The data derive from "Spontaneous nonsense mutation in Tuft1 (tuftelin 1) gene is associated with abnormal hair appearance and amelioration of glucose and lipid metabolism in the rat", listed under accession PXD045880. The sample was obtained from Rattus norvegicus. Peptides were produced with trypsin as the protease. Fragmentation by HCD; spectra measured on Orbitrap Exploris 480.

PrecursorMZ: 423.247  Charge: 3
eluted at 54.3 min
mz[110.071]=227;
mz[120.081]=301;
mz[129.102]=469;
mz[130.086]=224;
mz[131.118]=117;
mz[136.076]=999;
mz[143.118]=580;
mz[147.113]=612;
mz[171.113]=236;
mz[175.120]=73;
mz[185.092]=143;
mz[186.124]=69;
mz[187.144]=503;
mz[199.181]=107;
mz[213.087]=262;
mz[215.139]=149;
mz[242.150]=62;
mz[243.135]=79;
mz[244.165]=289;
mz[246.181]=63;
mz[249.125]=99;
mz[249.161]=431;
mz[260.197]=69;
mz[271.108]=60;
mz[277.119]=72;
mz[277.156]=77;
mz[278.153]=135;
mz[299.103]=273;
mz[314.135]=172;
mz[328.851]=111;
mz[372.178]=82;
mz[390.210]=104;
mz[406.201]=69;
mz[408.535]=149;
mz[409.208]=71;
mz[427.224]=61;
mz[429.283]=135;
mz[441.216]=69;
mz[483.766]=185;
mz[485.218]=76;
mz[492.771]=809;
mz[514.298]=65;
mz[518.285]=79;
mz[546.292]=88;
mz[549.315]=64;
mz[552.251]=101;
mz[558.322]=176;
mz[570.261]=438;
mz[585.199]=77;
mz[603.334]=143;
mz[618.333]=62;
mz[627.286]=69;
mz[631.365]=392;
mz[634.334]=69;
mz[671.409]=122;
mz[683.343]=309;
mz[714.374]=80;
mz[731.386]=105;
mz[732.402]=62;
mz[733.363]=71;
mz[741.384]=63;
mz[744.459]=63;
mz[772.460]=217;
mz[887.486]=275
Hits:
1. GLIPDTLEGKPK: almost certain, 99%
Mods: none | Molecular formula: C57H98N14O18 | Calculated mass: 1266.7184 Da | Cleavages seen: 9 of 11 | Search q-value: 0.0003 | Observed mass: 1266.719 Da | Order taken from the database: G1-L2, G9-K10
Fragment matches:
147.113 → y1
244.165 → y2
429.283 → y4
558.322 → y5
671.409 → y6
772.460 → y7
887.486 → y8
492.771 → y9++
328.851 → y9+++
549.315 → y10++
171.113 → b2
129.102 → y1-H2O
130.086 → y1-NH3
483.766 → y9-H2O++
143.118 → a2
314.135 → int PDT